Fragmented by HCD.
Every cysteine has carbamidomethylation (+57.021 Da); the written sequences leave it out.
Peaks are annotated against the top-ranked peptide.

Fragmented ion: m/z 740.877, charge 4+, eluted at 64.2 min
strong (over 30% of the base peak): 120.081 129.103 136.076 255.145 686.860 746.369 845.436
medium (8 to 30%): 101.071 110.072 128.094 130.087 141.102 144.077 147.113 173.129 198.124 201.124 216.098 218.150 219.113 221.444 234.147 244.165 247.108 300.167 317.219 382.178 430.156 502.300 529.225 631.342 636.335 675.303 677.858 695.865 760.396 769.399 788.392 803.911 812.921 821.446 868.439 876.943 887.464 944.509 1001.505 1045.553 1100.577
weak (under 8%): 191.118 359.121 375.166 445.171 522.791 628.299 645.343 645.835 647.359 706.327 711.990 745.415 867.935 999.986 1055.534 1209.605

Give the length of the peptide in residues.
The peptide is 27 residues long.

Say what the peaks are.
- Imm-Y, 136.08
- Imm-F, 120.08
- y8, 845.44
- y1-H2O, 129.10
- y7, 746.37
- b13-H2O 2+, 686.86
- y9, 944.51
- y10, 1045.55
- b13 2+, 695.87
- Imm-Q, 101.07
- b16 2+, 876.94
- b14 2+, 769.40
- y6, 631.34
- Imm-H, 110.07
- y2, 218.15
- b15-H2O 2+, 803.91
- y1, 147.11
- internal SQ, 216.10
- internal DENA, 430.16
- b16-NH3 2+, 868.44
- b15 2+, 812.92
- b14-H2O 2+, 760.40
- b12-H2O 2+, 636.34
- y2-NH3, 201.12
- y1-NH3, 130.09
- y5, 502.30
- y3, 317.22
- b12 2+, 645.34
- internal DEN, 359.12
- b18-H2O 2+, 999.99
- b16-H2O 2+, 867.94

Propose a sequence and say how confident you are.
(+43.01)-SGKPIHHFVGVSTFSQYTVVDENAVAK
Chance of being right: 0.99

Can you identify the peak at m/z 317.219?
Peak m/z 317.219 -> y3: the last 3 residues (VAK), charge 1+.